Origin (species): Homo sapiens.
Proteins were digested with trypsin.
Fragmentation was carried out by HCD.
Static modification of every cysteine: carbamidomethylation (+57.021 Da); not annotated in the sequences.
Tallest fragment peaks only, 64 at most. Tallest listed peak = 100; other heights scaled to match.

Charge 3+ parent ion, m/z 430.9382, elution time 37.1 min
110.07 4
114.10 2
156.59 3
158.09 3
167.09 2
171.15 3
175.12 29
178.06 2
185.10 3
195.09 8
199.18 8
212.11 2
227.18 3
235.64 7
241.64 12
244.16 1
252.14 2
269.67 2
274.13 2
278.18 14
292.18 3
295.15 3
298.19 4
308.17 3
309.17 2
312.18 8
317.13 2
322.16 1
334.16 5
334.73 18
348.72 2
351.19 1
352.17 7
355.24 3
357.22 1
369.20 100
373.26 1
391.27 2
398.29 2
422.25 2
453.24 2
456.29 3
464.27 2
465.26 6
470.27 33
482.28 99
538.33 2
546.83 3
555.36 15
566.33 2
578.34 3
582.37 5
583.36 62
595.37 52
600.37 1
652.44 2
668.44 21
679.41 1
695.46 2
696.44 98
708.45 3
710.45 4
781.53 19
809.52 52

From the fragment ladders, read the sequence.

The neutral mass calculated from the precursor m/z 430.9382 and charge 3+ is 1289.793 Da.

Series: y; read from: C-terminus; start: water plus a proton (19.018):
y1 175.12: +156.10 = R
y2 312.18: +137.06 = H
y3 369.20: +57.02 = G
y4 482.28: +113.08 = L/I
y5 595.37: +113.09 = L/I
y6 708.45: +113.08 = L/I
Subtract the last y ion from the whole peptide (MH+): 582.35 = an unread stretch

b ladder (N-terminus first), start = proton (1.007):
b(n) 355.24: +354.23 = an unread stretch
b(n) 470.27: +115.03 = D
b(n) 583.36: +113.09 = L/I
b(n) 696.44: +113.08 = L/I
b(n) 809.52: +113.08 = L/I

These singly charged ions give only part of the sequence: [354.23 Da]DLLLLGHR. Mass does not tell L from I, so L stands for either.

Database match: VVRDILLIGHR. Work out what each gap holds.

VVR weighs 354.238, for the gap of 354.23.
Its calculated mass is 1289.793 Da, and the precursor gives 1289.793.

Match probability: 99%
Ions assigned: 110.07 [H immonium], 156.59 [y2 2+], 158.09 [y1-NH3], 167.09 [internal GH-CO], 171.15 [a2], 175.12 [y1], 185.10 [y3 2+], 195.09 [internal GH], 199.18 [internal IL-CO], 227.18 [internal IL], 235.64 [b4 2+], 241.64 [y4 2+], 292.18 [b5 2+], 295.15 [y2-NH3], 298.19 [y5 2+], 308.17 [internal IGH], 312.18 [y2], 348.72 [b6 2+], 351.19 [y3-H2O], 352.17 [y3-NH3], 355.24 [b3], 369.20 [y3], 453.24 [b4-NH3], 464.27 [y4-H2O], 465.26 [y4-NH3], 470.27 [b4], 482.28 [y4], 546.83 [y9 2+], 555.36 [a5], 566.33 [b5-NH3], 578.34 [y5-NH3], 583.36 [b5], 595.37 [y5], 668.44 [a6], 679.41 [b6-NH3], 696.44 [b6], 708.45 [y6], 781.53 [a7], 809.52 [b7]